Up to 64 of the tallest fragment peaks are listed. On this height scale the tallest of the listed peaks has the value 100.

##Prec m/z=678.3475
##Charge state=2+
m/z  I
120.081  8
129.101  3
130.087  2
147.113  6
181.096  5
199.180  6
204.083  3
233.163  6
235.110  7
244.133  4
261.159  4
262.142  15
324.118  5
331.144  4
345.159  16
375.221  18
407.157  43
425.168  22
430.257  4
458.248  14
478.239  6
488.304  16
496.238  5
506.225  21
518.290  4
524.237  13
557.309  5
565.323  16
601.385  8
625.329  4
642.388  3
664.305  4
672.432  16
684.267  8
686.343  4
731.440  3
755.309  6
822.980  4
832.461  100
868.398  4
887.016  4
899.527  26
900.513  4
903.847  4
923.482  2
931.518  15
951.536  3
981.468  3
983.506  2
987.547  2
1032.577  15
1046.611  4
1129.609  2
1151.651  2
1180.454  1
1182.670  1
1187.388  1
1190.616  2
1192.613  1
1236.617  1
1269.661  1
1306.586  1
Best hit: (pyro)-QDPTVC(cam)ALLIDK 0.99
Chemical formula: C59H98N14O20S
Calculated mass: 1354.6803 Da
Error: +0.1 ppm
Share of listed intensity explained: 71%
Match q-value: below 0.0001
Explained peaks: 832.461 (y_7), 407.157 (b_4-H2O), 425.168 (b_4), 506.225 (b_5-H2O), 375.221 (y_3), 672.432 (y_6), 345.159 (C(cam)AL internal), 488.304 (y_4), 565.323 (y_10++), 262.142 (y_2), 1032.577 (y_9), 931.518 (y_8), 524.237 (b_5), 601.385 (y_5), 684.267 (b_6), 755.309 (b_7), 147.113 (y_1), 324.118 (b_3), 496.238 (a_5), 868.398 (b_8), 244.133 (y_2-H2O), 331.144 (VC(cam)A internal), 981.468 (b_9), 129.101 (y_1-H2O), 1129.609 (y_10), 130.087 (y_1-NH3)

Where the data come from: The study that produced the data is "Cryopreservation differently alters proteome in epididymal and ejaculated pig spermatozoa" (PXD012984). The sample was obtained from Sus scrofa domesticus. The sample was digested using trypsin. Note that the instrument was TripleTOF 5600.